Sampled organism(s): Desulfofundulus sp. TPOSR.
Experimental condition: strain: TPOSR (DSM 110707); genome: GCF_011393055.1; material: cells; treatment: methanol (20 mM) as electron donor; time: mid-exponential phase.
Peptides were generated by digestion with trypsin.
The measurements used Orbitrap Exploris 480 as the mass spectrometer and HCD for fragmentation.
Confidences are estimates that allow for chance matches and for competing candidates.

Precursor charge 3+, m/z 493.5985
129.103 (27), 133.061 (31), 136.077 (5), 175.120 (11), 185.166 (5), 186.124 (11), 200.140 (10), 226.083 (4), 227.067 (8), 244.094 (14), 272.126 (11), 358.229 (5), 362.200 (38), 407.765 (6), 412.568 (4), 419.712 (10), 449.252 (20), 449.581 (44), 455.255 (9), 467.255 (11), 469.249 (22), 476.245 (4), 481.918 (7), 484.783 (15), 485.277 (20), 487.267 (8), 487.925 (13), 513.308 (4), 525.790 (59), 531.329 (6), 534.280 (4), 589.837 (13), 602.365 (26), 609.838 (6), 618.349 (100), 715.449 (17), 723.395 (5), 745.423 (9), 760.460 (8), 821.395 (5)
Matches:
  DQGKLVDATYGRR: 0.99
Formula: C62H103N21O21 | Calculated mass: 1477.7637 Da | Share of listed intensity explained: 54% | Cleavages seen: 8 of 12 | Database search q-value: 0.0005 | Precursor neutral mass: 1477.774 Da | Residues the ladder does not order: A8-R12
Assigned peaks:
175.120 y1
723.395 y6
362.200 y6++
419.712 y7++
469.249 y8++
525.790 y9++
589.837 y10++
618.349 y11++
412.568 y11+++
455.255 y12+++
244.094 b2
534.280 y4-NH3
821.395 y7-NH3
609.838 y11-NH3++
226.083 b2-H2O
227.067 b2-NH3
487.925 precursor-NH3+++
186.124 internal GK
136.077 immonium Y